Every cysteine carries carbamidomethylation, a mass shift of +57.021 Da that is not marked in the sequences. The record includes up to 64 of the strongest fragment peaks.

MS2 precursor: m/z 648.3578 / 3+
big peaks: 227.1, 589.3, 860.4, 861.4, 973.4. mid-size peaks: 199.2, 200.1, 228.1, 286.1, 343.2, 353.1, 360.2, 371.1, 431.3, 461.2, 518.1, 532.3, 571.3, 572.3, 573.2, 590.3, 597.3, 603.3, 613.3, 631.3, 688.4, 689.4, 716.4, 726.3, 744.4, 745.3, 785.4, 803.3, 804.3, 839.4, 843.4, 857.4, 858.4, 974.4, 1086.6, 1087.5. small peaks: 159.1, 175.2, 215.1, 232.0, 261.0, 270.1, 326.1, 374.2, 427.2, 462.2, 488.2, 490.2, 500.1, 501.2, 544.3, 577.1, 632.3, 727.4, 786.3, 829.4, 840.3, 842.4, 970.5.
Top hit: ILLPDGTFLIGDVQTQGR, probability 0.99
Modified residues: none; Chemical formula: C87H143N23O27; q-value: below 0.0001; Protein's organism: Trichodesmium erythraeum; Observed mass: 1942.052 Da
Ions assigned: {"860.4": "y8", "861.4": "y8 M+1", "589.3": "y5", "227.1": "b2", "973.4": "y9", "688.4": "y6", "461.2": "y4", "199.2": "a2", "803.3": "y7", "974.4": "y9 M+1", "857.4": "b8", "689.4": "y6 M+1", "572.3": "y5-NH3", "839.4": "b8-H2O", "590.3": "y5 M+1", "343.2": "y3-NH3", "843.4": "y8-NH3", "804.3": "y7 M+1", "1086.6": "y10", "858.4": "b8 M+1", "360.2": "y3", "571.3": "y5-H2O or b11++", "785.4": "y7-H2O", "232.0": "y2", "175.2": "y1", "544.3": "y10++", "842.4": "y8-H2O", "215.1": "y2-NH3", "829.4": "a8", "840.3": "b8-H2O M+1", "970.5": "b9", "462.2": "y4 M+1"}

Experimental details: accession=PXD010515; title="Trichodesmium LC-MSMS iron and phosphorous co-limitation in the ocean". Derived from Trichodesmium erythraeum IMS101. The sample: strain: IMS101. The peptides result from digestion with trypsin. Instrument for these spectra: Orbitrap Fusion. MS2 resolution: low (0.5 m/z tolerance).